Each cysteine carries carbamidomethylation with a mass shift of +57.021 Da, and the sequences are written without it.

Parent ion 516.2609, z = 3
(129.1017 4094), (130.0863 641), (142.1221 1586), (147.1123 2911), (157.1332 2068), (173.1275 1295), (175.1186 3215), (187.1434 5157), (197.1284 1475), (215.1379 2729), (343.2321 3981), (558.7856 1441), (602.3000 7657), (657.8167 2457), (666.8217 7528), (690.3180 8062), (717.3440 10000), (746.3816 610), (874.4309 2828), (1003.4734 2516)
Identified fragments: 175.1186 y(1) +R, 746.3816 y(6), 874.4309 y(7) +Q, 1003.4734 y(8) +E, 558.7856 y(9)(2+) +L, 602.3000 y(10)(2+) +S, 666.8217 y(11)(2+) +E, 717.3440 y(12)(2+) +T, 215.1379 b(2) +IT, 657.8167 y(11)-H2O(2+), 197.1284 b(2)-H2O, 187.1434 a(2)
Ranked matches:
  ITESLEQENKAER (99%)
Modified residues: none
Elemental formula: C63H107N19O26
Precursor mass error: -1.7 ppm
Intensity explained: 66%
Bond coverage: 8 of 12
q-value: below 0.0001
Protein: Exopolysaccharide transport protein (PP_3127, Q88I74)
Protein's organism: Pseudomonas putida
Observed mass: 1545.761 Da

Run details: The material is from Pseudomonas putida KT2440. Conditions of this sample: strain: PaW85 (KT2440 isogenic); material: whole cells; genotype: rluA deletion; medium: M9 glucose + casamino acids; time: mid-log phase. Digestion: trypsin. For these measurements the instrument was LTQ Orbitrap XL.